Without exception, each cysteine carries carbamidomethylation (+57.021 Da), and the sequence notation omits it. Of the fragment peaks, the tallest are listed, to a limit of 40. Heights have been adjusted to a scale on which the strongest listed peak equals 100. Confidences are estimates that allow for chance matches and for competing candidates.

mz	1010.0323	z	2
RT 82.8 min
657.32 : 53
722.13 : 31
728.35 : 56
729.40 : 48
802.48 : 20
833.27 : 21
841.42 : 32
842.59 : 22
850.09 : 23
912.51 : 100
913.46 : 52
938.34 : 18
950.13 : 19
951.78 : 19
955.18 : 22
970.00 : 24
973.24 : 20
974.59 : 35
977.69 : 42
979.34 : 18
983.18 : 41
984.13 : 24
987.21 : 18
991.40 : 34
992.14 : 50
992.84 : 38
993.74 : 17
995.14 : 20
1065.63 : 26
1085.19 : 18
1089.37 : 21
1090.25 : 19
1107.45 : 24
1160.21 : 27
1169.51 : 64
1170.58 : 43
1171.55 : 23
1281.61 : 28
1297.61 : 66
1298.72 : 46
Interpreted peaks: y7 657.32, b6 722.13, y8 728.35, b7-17 833.27, y9 841.42, b7 850.09, y10 912.51, y10+i 913.46, b10-18 1089.37, b10 1107.45, y13 1169.51, y13+i 1170.58, y14 1297.61, y14+i 1298.72
Best candidate: MFNDDVQGTVAIAGLLGAVK [very likely, 90%]
Elemental formula: C89H147N23O28S
Theoretical neutral mass: 2018.0507 Da
Error: -0.3 ppm
Share of listed intensity explained: 48%
Backbone bonds with an ion: 6 of 19
Measured neutral mass: 2018.050 Da

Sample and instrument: Protein digestion was performed with trypsin. Fragment ions were generated by CID. MS2 resolution: low (0.5 m/z tolerance).